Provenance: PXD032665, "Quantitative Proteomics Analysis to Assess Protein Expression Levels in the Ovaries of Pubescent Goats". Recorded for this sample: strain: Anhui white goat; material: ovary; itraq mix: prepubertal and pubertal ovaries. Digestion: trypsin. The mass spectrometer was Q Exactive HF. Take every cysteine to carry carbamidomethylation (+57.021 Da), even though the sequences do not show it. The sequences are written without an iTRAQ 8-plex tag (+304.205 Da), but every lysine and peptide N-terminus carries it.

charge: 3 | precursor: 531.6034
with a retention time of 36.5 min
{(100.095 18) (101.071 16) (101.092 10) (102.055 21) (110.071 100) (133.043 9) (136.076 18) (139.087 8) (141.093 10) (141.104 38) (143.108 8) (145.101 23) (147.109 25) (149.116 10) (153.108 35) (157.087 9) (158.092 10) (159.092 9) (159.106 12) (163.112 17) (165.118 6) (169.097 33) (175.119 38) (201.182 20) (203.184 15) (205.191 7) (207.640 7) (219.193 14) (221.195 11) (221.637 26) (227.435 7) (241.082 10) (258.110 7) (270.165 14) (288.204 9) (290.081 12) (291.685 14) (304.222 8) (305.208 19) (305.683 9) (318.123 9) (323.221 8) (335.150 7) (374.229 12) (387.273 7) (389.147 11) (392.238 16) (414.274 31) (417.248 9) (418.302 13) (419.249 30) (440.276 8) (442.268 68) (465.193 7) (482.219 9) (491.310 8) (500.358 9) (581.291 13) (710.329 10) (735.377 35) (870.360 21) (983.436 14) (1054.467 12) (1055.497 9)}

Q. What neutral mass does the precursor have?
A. 1591.788 Da, the result of (m/z minus 1.00728) times 3.

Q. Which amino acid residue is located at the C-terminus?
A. That is arginine (R).

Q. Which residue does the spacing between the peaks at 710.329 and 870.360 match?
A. The match is cysteine (C) with carbamidomethylation: gap 160.031, residue mass 160.031.

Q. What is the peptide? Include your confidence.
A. HPALCEVFCR
How sure: near certain

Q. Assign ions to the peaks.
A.
| m/z | ion |
|---|---|
| 102.055 | imm. E |
| 110.071 | imm. H |
| 133.043 | imm. C(cam) |
| 158.092 | y1-17 |
| 175.119 | y1 |
| 221.637 | b1(2+) |
| 270.165 | b2(2+) |
| 305.683 | b3(2+) |
| 318.123 | y2-17 |
| 335.150 | y2 |
| 389.147 | int(CEV) |
| 414.274 | a1 |
| 442.268 | b1 |
| 465.193 | y3-17 |
| 482.219 | y3 |
| 581.291 | y4 |
| 710.329 | y5 |
| 870.360 | y6 |
| 983.436 | y7 |
| 1054.467 | y8 |